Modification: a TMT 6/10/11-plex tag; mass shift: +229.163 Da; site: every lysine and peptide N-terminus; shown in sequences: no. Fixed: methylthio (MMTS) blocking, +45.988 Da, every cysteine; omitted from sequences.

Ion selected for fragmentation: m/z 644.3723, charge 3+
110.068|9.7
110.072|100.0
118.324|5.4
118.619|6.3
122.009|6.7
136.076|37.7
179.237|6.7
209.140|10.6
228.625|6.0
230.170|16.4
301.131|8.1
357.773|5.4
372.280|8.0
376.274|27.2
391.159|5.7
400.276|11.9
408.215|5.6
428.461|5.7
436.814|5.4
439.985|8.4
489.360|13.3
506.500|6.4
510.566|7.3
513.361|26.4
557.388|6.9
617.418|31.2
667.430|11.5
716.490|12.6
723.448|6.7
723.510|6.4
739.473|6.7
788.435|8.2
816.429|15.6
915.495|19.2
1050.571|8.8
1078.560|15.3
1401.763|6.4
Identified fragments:
110.07 → immonium H
136.08 → immonium Y
230.17 → whole tag
301.13 → int YH
372.28 → a2
376.27 → y1
400.28 → b2
489.36 → y2
513.36 → b3
617.42 → y3
667.43 → b5
716.49 → y4
788.44 → a6
816.43 → b6
915.50 → b7
1050.57 → a8
1078.56 → b8
Proposed peptide: GLLPGCVYHVQLK (almost certain, 99%)
Modified residues: only the fixed ones; Elemental formula: C83[13C]8H149N19[15N]2O20S2; Calculated monoisotopic mass: 1930.0938 Da; Mass error: +0.6 ppm; Intensity explained: 73%; Order not shown by the fragments: G1-L2, P4-G5

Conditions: Sampled organism(s): Oryctolagus cuniculus. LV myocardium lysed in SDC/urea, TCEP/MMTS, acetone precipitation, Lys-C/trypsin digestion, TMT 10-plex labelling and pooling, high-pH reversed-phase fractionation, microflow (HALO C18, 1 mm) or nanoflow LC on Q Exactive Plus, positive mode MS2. Sample details: strain: New Zealand White; material: left ventricular myocardium; tmt channels: daunorubicin-treated and saline control, 3 animals each. Cleaved with trypsin. These are HCD spectra.